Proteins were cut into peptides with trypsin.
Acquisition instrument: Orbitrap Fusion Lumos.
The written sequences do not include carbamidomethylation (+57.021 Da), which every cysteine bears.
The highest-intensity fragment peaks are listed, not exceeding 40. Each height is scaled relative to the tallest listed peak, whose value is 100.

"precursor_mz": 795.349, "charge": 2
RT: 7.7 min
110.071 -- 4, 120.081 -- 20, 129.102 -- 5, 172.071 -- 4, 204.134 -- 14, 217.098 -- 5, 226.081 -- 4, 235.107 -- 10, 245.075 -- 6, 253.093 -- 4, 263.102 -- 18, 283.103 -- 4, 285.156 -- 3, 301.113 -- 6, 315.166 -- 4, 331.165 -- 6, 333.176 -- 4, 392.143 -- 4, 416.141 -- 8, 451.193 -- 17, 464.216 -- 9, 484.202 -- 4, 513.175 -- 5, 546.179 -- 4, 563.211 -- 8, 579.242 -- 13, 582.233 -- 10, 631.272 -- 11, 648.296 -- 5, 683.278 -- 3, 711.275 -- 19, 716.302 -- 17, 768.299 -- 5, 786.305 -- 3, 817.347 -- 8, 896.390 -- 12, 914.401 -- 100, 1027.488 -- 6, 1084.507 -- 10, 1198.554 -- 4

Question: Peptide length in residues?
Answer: The peptide has 14 residues.

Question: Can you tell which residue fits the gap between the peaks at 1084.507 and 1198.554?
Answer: Spacing 114.047 -> asparagine (N), residue mass 114.043.

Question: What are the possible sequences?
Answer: FDENGLPTHDMEGK
Est. probability: 0.99
Close rivals: none in contention

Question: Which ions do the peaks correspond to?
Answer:
y8	914.401
immonium F	120.081
int PTHDME	711.275
b2	263.102
int PTHD	451.193
y6	716.302
y2	204.134
y5	579.242
y8-H2O	896.390
y10	1084.507
a2	235.107
int PTHDM	582.233
y4	464.216
b5	563.211
int DENG	416.141
y7	817.347
y9	1027.488
int DE	245.075
int ENG	301.113
int HDME	513.175
y1-H2O	129.102
int ENG-H2O	283.103
b5-NH3	546.179
int HD	253.093
y3-H2O	315.166
b3	392.143
int NG	172.071
y3	333.176
immonium H	110.071
y11	1198.554
int NGL	285.156